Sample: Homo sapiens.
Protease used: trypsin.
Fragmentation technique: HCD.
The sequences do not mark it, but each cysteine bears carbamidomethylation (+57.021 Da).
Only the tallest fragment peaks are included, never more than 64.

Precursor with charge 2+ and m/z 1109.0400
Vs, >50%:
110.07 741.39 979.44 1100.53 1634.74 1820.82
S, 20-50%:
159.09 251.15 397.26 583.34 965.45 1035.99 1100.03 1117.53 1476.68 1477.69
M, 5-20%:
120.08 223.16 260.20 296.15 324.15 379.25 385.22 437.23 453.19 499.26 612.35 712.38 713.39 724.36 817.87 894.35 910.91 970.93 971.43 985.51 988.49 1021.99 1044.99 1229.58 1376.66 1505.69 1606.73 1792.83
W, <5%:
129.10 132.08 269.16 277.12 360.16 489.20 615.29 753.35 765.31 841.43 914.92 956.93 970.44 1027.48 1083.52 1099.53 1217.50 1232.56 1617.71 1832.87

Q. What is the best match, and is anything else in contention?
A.
1. RVENIEPFDEFEEWHLK | 0.99

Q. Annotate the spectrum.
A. 110.07 -> immonium H, 120.08 -> immonium F, 129.10 -> y1-H2O, 159.09 -> immonium W, 223.16 -> int(HL-CO), 251.15 -> int(HL), 260.20 -> y2, 277.12 -> int(EF), 296.15 -> int(WH-CO), 324.15 -> int(WH), 360.16 -> int(PFD), 379.25 -> y3-H2O, 385.22 -> b3, 397.26 -> y3, 437.23 -> int(WHL), 453.19 -> int(EWH), 489.20 -> int(EPFD), 499.26 -> b4, 583.34 -> y4, 612.35 -> b5, 615.29 -> b10²⁺, 712.38 -> y5, 713.39 -> a6, 724.36 -> b6-NH3, 741.39 -> b6, 753.35 -> b12²⁺, 765.31 -> int(PFDEFE), 817.87 -> b13²⁺, 841.43 -> y6, 910.91 -> b14²⁺, 970.44 -> b15-H2O²⁺, 970.93 -> b15-NH3²⁺, 971.43 -> b15-NH3²⁺+i, 979.44 -> b15²⁺, 985.51 -> b8, 988.49 -> y7, 1021.99 -> y16-H2O²⁺, 1035.99 -> b16²⁺, 1083.52 -> b9-NH3, 1099.53 -> y8-H2O, 1100.03 -> p-H2O²⁺, 1100.53 -> b9, 1117.53 -> y8, 1229.58 -> b10, 1232.56 -> y9, 1376.66 -> b11, 1476.68 -> y11, 1477.69 -> y11+i, 1505.69 -> b12, 1617.71 -> b13-NH3, 1634.74 -> b13, 1792.83 -> a14, 1820.82 -> b14

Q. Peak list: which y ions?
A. y2, y3, y4, y5, y6, y7, y8, y9 and y11.